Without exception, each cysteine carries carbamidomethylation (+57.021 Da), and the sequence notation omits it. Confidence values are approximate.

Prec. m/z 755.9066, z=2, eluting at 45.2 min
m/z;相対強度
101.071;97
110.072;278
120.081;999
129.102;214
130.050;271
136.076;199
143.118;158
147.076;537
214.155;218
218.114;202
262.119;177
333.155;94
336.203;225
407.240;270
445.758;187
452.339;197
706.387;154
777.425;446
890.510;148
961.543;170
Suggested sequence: VVHAVEAALAAFNAQ
Probability correct: 0.99
Modifications: none | Elemental formula: C68H107N19O20 | Theoretical neutral mass: 1509.7940 Da | Mass error: +3.1 ppm | Cleavages seen: 8 of 14 | Specificity: one end was not made by the enzyme
Assignments: F immonium = 120.081; y1 = 147.076; b8 = 777.425; H immonium = 110.072; y1-NH3 = 130.050; b4 = 407.240; b3 = 336.203; y2 = 218.114; b9^2+ = 445.758; int(FN) = 262.119; b10 = 961.543; b7 = 706.387; b9 = 890.510; Q immonium = 101.071; int(AFN) = 333.155

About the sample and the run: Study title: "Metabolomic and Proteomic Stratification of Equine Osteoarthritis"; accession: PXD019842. The specimen is from Equus caballus. Digested with trypsin. The instrument used was Q Exactive.